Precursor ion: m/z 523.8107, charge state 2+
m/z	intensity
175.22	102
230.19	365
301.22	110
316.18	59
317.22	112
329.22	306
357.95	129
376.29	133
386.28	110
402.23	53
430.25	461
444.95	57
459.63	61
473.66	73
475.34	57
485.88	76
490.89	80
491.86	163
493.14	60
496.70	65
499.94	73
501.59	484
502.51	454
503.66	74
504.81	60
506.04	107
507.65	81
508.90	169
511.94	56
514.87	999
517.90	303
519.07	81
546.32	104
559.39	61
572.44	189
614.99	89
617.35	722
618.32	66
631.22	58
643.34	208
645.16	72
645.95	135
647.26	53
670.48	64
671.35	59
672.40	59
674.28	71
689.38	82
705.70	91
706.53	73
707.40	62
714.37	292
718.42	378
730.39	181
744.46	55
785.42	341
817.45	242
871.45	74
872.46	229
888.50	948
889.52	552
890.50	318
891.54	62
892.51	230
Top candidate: (+229.16)-SLAAAAASR
Confidence: firm
Calculated mass: 1045.6083 Da
Precursor error: -1.4 ppm
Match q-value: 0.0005
Source protein: Guanidinoacetate N-methyltransferase (Gamt, P10868)
Organism: Rattus norvegicus
Observed mass: 1045.607 Da
Peptide ends: one end was not made by the enzyme
Stretches of unproven order: none
Annotation: 175.22 y1, 475.34 y5, 546.32 y6, 617.35 y7, 730.39 y8, 317.22 b1, 430.25 b2, 572.44 b4, 643.34 b5, 714.37 b6, 785.42 b7, 872.46 b8, 316.18 y3-NH3, 386.28 y4-H2O, 402.23 a2, 514.87 precursor-H2O++, 618.32 y7 isotope

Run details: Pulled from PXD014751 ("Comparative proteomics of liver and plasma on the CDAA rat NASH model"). Species: Rattus norvegicus. Liver homogenised, or plasma depleted of six abundant proteins; SDS denaturation, TCEP/iodoacetamide, acetone precipitation, trypsin/LysC digest, TMT labelling, high-pH reversed-phase fractionation into 8 fractions; nanoLC C18 75 cm, Orbitrap Fusion Lumos SPS-MS3. Sample conditions: strain: Han Wistar (RjHan:WI); time: 12 weeks on diet; diet: CDAA and CSAA animals mixed in one TMT plex. Protease used: trypsin. Data were collected with CID fragmentation on Orbitrap Fusion Lumos. Fragment m/z values are accurate only to about 0.5.